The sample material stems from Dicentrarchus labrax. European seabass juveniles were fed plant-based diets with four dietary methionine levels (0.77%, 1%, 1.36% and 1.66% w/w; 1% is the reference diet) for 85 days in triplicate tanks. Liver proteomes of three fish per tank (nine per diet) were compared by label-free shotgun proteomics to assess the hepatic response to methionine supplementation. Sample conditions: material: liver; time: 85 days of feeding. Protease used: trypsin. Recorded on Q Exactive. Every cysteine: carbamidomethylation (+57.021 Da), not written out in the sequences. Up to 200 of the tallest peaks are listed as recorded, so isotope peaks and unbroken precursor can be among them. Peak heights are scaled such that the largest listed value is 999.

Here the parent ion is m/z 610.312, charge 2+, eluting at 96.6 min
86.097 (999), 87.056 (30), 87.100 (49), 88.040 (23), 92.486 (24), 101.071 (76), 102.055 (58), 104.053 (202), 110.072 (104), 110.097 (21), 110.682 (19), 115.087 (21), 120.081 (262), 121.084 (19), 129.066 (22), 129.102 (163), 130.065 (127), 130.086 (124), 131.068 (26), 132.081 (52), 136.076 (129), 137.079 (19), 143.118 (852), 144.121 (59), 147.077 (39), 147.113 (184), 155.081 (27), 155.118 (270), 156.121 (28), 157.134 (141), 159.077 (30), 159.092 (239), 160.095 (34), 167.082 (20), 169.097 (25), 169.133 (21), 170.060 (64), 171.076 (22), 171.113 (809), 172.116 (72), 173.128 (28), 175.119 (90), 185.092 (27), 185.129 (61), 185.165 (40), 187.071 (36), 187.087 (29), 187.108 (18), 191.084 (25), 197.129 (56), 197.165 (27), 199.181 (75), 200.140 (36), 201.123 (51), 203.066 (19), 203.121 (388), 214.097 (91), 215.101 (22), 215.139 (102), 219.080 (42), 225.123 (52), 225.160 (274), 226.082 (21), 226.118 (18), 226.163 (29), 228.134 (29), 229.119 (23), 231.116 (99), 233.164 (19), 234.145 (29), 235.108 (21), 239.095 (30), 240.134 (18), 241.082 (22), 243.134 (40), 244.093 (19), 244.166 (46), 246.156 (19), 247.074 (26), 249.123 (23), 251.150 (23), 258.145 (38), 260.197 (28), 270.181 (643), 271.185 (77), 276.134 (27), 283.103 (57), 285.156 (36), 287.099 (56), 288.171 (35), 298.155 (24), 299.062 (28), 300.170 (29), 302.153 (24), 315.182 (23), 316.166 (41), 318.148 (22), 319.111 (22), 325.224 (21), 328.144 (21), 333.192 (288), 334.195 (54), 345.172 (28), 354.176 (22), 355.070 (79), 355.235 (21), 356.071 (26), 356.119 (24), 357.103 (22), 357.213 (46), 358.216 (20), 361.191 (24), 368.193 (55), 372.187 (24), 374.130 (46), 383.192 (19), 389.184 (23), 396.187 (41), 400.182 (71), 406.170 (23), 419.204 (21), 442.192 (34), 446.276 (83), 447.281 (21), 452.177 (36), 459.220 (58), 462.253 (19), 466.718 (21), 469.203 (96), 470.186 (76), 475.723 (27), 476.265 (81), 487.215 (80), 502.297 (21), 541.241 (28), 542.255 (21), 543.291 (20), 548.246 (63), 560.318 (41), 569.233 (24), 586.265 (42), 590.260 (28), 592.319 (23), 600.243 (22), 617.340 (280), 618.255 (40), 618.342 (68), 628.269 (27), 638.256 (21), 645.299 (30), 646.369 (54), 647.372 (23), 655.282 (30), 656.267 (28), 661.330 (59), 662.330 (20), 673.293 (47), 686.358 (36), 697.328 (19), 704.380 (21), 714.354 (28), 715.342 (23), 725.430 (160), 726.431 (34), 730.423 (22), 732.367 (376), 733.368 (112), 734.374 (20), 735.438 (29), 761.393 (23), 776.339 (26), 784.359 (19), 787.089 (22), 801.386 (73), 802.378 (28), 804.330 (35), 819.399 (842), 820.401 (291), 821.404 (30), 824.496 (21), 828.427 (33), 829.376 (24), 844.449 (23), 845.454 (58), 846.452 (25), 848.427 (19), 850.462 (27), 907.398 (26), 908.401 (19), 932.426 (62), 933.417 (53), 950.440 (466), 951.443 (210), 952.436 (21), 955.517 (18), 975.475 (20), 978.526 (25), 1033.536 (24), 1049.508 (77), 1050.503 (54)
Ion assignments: 147.113 y1 +K, 333.192 y2 +W, 446.276 y3 +L, 560.318 y4 +N, 617.340 y5 +G, 732.367 y6 +N(deam), 819.399 y7 +S, 950.440 y8 +M, 475.723 y8++, 1049.508 y9 +V, 171.113 b2 +GL, 270.181 b3 +V, 129.102 y1-H2O, 130.086 y1-NH3, 315.182 y2-H2O, 316.166 y2-NH3, 543.291 y4-NH3, 715.342 y6-NH3, 801.386 y7-H2O, 802.378 y7-NH3, 932.426 y8-H2O, 933.417 y8-NH3, 466.718 y8-H2O++, 143.118 a2, 191.084 int MS-CO, 200.140 int NL-CO, 203.066 int SN(deam), 203.121 int VM-CO, 219.080 int MS, 228.134 int NL, 231.116 int VM, 285.156 int GNL, 287.099 int N(deam)GN, 300.170 int LW, 318.148 int VMS, 374.130 int SN(deam)GN, 400.182 int N(deam)GNL, 86.097 Imm-L/I, 87.056 Imm-N, 104.053 Imm-M, 159.092 Imm-W, 87.100 Imm-L/I iso1, 144.121 a2 iso1, 160.095 Imm-W iso1, 172.116 b2 iso1, 271.185 b3 iso1, 334.195 y2 iso1, 447.281 y3 iso1, 618.342 y5 iso1, 733.368 y6 iso1, 734.374 y6 iso2, 820.401 y7 iso1, 821.404 y7 iso2, 951.443 y8 iso1, 1050.503 y9 iso1
Match: GLVMSN(deam)GNLWK [0.99]
PTMs: deamidation on N6; Molecular formula: C54H86N14O16S; Calculated monoisotopic mass: 1218.6067 Da; Share of listed intensity explained: 60%; Cleavages seen: 9 of 10; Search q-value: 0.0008; Measured neutral mass: 1218.609 Da; Stretches of unproven order: G1-L2